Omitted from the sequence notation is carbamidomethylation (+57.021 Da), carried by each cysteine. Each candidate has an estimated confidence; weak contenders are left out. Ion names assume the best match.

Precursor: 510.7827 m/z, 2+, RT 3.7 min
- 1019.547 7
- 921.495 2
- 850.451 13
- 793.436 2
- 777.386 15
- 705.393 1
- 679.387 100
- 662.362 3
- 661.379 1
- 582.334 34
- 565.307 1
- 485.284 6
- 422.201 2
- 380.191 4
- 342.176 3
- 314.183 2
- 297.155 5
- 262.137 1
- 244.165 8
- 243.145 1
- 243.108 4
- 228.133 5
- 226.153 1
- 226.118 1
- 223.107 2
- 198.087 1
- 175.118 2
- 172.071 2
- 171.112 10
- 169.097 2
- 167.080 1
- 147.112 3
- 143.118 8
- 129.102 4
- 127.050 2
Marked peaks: 679.39 is y6, 582.33 is y5, 850.45 is y8, 171.11 is b2, 143.12 is a2, 485.28 is y4, 228.13 is b3, 243.11 is internal-AGN, 342.18 is b4, 662.36 is y6-NH3, 314.18 is a4, 172.07 is internal-GN, 175.12 is y1, 793.44 is y7, 422.20 is b5-NH3, 921.50 is y9, 565.31 is y5-NH3
Top candidate: VAGNPPPNVR (prob. 0.99)
Modifications: none; Elemental formula: C44H73N15O13; Error: -0.4 ppm; Intensity explained: 76%; Cleavages seen: 7 of 9; Measured neutral mass: 1019.551 Da

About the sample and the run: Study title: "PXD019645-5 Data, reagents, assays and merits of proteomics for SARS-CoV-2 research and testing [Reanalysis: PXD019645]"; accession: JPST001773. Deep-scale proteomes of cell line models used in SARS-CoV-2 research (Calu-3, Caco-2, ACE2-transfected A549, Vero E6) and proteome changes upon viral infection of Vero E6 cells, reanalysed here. enzyme=trypsin. Tandem mass spectra were obtained on Orbitrap Fusion Lumos.